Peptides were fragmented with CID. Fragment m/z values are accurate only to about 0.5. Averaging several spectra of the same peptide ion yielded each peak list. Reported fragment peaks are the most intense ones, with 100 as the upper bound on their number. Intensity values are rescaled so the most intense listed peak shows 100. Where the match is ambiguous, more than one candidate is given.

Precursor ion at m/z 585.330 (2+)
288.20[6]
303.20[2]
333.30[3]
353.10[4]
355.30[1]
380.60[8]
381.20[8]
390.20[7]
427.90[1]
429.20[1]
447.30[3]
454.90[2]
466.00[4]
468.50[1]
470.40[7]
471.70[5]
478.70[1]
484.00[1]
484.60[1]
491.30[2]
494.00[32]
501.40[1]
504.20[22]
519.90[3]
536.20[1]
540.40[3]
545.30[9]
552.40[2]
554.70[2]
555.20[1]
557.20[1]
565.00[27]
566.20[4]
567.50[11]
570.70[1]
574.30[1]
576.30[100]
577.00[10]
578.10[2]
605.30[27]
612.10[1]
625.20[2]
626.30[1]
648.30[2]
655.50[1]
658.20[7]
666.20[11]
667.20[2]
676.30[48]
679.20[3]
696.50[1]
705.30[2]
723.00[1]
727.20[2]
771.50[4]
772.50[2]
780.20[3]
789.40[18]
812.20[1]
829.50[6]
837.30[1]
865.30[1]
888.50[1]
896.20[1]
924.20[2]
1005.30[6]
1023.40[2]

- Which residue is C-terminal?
  Lysine, i.e. K.

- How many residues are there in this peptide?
  Length: 13 residues.

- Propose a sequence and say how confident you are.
  Q(pyro)GIVLATGGGSVK, 99%

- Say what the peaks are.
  [(303.20, "y7(2+)"), (333.30, "y3"), (353.10, "a4"), (381.20, "b4"), (390.20, "y4"), (447.30, "y5"), (504.20, "y6"), (576.30, "prec-H2O(2+)"), (605.30, "y7"), (658.20, "y8-H2O"), (666.20, "b7"), (667.20, "b7+i"), (676.30, "y8"), (705.30, "b8-H2O"), (771.50, "y9-H2O"), (772.50, "y9-H2O+i"), (789.40, "y9")]

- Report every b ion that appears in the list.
  b4 and b7.

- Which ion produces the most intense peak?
  At m/z 576.30 the ion is prec-H2O(2+), which denotes the whole peptide after loss of water.

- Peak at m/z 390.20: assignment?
  m/z 390.20, ion y4, the last 4 residues (GSVK), charge 1+.